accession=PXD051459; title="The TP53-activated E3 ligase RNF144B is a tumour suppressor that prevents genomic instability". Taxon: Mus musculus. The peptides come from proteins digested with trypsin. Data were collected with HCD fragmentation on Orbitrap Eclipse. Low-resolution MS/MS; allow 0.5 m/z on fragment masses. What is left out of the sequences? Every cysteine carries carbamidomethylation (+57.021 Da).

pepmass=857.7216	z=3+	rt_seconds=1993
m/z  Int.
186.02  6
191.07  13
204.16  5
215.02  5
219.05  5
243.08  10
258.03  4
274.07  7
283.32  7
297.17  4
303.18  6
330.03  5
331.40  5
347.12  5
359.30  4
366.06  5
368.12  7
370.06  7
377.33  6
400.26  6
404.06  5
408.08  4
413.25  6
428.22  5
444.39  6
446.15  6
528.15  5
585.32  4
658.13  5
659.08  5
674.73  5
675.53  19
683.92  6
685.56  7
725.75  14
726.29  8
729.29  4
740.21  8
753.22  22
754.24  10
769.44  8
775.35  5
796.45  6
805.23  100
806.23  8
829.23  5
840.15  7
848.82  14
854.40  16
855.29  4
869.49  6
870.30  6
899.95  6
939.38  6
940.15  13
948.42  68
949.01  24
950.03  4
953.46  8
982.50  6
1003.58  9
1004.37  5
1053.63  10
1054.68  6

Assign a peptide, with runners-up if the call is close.
1. SMQGGSQPGGFSPGQSQVTPQDHEK: very strong, 99%

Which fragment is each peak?
191.07: a2; 219.05: b2; 347.12: b3; 404.06: b4; 413.25: y3; 528.15: y4; 675.53: y19³⁺; 725.75: y13²⁺; 753.22: y6; 754.24: y6 M+1; 769.44: y14²⁺; 854.40: y7; 855.29: y7 M+1; 870.30: b10-NH3; 899.95: y17²⁺; 948.42: y18²⁺; 953.46: y8; 1003.58: y19-H2O²⁺

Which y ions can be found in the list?
y3, y4, y6, y7, y8, y13, y14, y17, y18 and y19.

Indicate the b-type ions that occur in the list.
b2, b3 and b4.

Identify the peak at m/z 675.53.
The m/z 675.53 peak is y19³⁺, meaning the last 19 residues (QPGGFSPGQSQVTPQDHEK), charge 3+.

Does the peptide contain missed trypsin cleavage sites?
Count: 0.